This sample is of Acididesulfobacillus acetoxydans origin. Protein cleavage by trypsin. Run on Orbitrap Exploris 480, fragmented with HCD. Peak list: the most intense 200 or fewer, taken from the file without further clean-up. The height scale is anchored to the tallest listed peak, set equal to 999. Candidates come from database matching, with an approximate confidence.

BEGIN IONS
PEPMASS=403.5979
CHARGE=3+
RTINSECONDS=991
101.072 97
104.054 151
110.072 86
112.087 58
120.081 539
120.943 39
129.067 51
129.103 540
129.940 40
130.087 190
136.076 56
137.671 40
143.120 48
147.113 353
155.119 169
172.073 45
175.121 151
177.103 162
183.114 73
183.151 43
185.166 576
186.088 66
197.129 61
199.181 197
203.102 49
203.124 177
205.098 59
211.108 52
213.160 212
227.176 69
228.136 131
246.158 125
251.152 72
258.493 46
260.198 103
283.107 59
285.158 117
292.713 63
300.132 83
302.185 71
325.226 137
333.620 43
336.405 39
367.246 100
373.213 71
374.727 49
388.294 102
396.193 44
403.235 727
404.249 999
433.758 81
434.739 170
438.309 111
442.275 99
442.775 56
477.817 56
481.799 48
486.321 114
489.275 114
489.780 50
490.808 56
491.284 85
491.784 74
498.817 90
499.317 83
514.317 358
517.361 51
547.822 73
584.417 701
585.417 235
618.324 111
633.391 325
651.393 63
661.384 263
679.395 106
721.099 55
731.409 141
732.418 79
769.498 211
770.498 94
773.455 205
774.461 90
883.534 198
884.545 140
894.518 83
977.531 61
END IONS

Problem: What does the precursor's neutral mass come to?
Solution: 1207.772 Da. Working: subtract the proton mass 1.00728 from the m/z, then multiply by 3.

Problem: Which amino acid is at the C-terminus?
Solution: K, that is, lysine.

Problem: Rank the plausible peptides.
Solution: VLLNGQPVKLK, 99%

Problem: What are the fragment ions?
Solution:
- immonium Q, 101.072
- y1-H2O, 129.103
- y1-NH3, 130.087
- y1, 147.113
- a2, 185.166
- b2, 213.160
- y2, 260.198
- internal LNG, 285.158
- y5²⁺, 292.713
- internal NGQ, 300.132
- internal PVK, 325.226
- y3, 388.294
- y8-NH3²⁺, 433.758
- internal PVKL, 438.309
- y8²⁺, 442.275
- y8²⁺ M+1, 442.775
- y9²⁺, 498.817
- y9²⁺ M+1, 499.317
- y5, 584.417
- y5 M+1, 585.417
- y7, 769.498
- y7 M+1, 770.498
- y8, 883.534
- y8 M+1, 884.545

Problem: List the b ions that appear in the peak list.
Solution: b2.

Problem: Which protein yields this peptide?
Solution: ABC transporter (DEACI_0957, A0A8S0XW73), residues 311 to 321.

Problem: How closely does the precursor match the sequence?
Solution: The theoretical m/z is 403.5957, which gives an error of +5.5 ppm.

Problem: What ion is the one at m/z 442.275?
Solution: m/z 442.275 = y8²⁺; the last 8 residues (NGQPVKLK), charge 2+.